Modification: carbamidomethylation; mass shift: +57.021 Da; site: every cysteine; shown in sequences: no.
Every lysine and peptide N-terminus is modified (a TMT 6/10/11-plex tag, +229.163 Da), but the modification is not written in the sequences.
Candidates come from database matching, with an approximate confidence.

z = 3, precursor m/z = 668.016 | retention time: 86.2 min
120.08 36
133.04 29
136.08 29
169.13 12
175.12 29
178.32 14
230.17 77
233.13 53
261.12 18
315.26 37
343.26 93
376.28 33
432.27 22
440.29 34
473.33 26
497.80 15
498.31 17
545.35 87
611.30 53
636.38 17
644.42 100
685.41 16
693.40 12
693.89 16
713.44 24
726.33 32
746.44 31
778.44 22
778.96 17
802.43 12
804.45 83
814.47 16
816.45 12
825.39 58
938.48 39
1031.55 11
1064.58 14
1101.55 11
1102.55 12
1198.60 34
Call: TTLVCPYLVDTGMFR
Certainty: confident
PTMs: only the fixed ones; Molecular formula: C87[13C]4H145N20[15N]O25S2; Monoisotopic mass: 2001.0266 Da; Cleavages seen: 10 of 14; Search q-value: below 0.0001; Protein match: Retinol dehydrogenase 10 (RDH10, Q8IZV5); Position in protein: 238-252; Residues whose order the peaks leave open: T1-T2, T11-F14
Peaks accounted for: [(120.08, "imm. F"), (133.04, "imm. C(cam)"), (136.08, "imm. Y"), (175.12, "y1"), (230.17, "tag ion"), (233.13, "int. PY-CO"), (261.12, "int. PY"), (432.27, "b2"), (545.35, "b3"), (611.30, "y5"), (644.42, "b4"), (726.33, "y6"), (804.45, "b5"), (825.39, "y7"), (938.48, "y8"), (1064.58, "b7"), (1101.55, "y9"), (1102.55, "y9 M+1"), (1198.60, "y10")]

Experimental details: Origin (species): Homo sapiens. Sample details: material: cultured cells. Digestion of the proteins employed trypsin. MS instrument: Orbitrap Fusion Lumos | fragmentation: HCD.